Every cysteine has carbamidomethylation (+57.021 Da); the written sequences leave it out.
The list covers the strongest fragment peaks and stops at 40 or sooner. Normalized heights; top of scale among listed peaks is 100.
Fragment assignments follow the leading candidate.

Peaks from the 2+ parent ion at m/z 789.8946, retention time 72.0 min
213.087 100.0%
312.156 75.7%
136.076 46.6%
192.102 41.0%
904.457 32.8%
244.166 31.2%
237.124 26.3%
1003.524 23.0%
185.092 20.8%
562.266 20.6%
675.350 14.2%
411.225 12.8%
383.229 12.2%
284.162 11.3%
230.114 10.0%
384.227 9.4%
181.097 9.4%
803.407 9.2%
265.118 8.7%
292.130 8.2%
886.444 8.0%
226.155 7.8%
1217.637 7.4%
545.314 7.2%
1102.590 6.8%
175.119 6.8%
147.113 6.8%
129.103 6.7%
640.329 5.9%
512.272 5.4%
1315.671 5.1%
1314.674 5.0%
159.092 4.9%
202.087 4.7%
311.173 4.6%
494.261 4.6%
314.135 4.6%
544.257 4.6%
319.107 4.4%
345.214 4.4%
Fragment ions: y1-H2O = 129.103, immonium Y = 136.076, y1 = 147.113, int. PD-CO = 185.092, int. PD = 213.087, y2-H2O = 226.155, int. TQ = 230.114, a2 = 237.124, y2 = 244.166, b2 = 265.118, int. PDV = 312.156, int. TPD = 314.135, int. CGT = 319.107, y3 = 345.214, y4-H2O = 384.227, int. PDVV = 411.225, int. PDVVT = 512.272, y5-H2O = 544.257, y5 = 562.266, int. PDVVTQ = 640.329, y6 = 675.350, y7 = 803.407, y9 = 1003.524, y10 = 1102.590, y12 = 1314.674, y12 M+1 = 1315.671
Plausible peptides:
1) YTPDVVTQICGTPK | 99%
Modified residues: only the fixed ones | Calculated mass: 1577.7759 Da | Taxon: Proteus mirabilis | Measured neutral mass: 1577.775 Da | Stretches of unproven order: Y1-T2, P3-D4, V6-T7, C10-G11

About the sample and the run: Organisms in this study: Candida albicans and Proteus mirabilis HI4320. Sample details: strain: HI4320; medium: KBM cell culture medium; treatment: none (unconditioned medium); time: 5 h. enzyme=trypsin. Source instrument: Q Exactive HF.